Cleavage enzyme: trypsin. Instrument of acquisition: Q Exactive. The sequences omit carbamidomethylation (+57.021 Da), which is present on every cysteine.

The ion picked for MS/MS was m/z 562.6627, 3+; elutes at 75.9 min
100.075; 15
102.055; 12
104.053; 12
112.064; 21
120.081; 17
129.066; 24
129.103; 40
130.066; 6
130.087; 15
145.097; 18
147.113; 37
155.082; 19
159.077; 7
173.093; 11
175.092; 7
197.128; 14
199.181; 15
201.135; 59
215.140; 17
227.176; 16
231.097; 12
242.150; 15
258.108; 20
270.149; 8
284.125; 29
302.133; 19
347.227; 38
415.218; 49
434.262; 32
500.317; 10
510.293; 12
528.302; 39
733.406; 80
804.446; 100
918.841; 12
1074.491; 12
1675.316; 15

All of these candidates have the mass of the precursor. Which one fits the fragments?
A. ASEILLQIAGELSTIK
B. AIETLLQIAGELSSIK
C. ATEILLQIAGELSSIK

C

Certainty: 99%
Interpreted peaks: 804.446 [y8], 733.406 [y7], 415.218 [b4], 129.103 [y1-18], 528.302 [b5], 347.227 [y3], 147.113 [y1], 434.262 [y4], 284.125 [b3-18], 129.066 [int AG], 258.108 [int AGE], 302.133 [b3], 155.082 [b2-18], 145.097 [a2], 227.176 [int IL], 130.087 [y1-17], 242.150 [int LQ], 199.181 [int IL-28], 231.097 [int TE], 102.055 [Imm-E], 510.293 [b5-18], 173.093 [b2]